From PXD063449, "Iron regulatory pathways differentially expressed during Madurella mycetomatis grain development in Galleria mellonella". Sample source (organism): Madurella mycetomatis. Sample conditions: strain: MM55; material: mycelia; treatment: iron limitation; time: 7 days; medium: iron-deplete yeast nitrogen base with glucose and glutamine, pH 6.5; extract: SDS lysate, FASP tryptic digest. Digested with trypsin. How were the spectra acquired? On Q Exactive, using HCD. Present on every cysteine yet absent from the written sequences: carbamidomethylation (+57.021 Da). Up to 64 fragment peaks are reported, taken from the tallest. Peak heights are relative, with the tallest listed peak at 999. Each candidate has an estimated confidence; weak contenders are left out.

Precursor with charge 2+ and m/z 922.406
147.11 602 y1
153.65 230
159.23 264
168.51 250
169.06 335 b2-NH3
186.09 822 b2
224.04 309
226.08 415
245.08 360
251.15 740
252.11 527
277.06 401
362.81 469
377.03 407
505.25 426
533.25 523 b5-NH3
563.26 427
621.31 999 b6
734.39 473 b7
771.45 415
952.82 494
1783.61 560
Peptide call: GQLHNAICDGCDENIK
Confidence in the match: very likely
Elemental formula: C73H118N24O28S2
Calculated monoisotopic mass: 1842.7989 Da
Matched intensity: 36%
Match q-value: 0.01
Protein match: Next to BRCA1 gene 1 protein (MMYC01_202256, A0A175WAK3)
Residues: 387-402
Organism: Madurella mycetomatis
Precursor neutral mass: 1842.797 Da
Stretches of unproven order: G1-Q2, L3-A6, C8-I15